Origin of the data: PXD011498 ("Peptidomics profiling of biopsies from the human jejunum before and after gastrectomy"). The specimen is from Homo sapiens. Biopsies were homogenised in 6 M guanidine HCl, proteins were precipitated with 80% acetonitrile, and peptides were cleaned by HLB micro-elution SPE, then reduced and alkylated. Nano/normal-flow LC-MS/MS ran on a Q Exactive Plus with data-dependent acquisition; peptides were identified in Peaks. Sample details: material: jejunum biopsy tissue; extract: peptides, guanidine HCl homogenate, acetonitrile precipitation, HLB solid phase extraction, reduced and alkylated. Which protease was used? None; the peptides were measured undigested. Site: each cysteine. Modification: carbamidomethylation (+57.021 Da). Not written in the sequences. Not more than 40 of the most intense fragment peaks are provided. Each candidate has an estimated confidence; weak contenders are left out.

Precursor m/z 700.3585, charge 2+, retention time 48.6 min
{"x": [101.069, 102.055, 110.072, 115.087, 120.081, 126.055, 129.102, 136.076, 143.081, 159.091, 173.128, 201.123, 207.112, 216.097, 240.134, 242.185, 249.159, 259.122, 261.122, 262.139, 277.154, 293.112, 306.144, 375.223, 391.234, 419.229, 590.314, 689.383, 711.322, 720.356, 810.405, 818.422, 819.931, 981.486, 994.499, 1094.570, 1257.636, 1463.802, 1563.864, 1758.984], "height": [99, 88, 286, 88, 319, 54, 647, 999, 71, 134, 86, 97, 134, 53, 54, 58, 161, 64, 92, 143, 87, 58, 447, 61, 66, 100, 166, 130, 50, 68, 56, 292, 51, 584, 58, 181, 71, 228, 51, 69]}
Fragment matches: 262.139 is y2+ +KD, 375.223 is y3+ +L, 590.314 is y5+ +SQ, 689.383 is y6+ +V, 818.422 is y7+ +E, 981.486 is y8+ +Y, 1094.570 is y9+ +L, 1257.636 is y10+ +Y, 143.081 is b2+ +AA, 306.144 is b3+ +Y, 419.229 is b4+ +L, 810.405 is b7+ +YEV, 115.087 is a2+, 391.234 is a4+, 216.097 is SQ internal, 242.185 is LK internal, 249.159 is YL-CO internal, 277.154 is YL internal, 293.112 is YE internal, 102.055 is imm E, 136.076 is imm Y
Candidate: AAYLYEVSQLKD - near certain, 99%
Molecular formula: C64H98N14O21
Calculated mass: 1398.7031 Da
Error: -0.5 ppm
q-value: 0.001
Precursor neutral mass: 1398.702 Da
Residues the ladder does not order: S8-Q9, K11-D12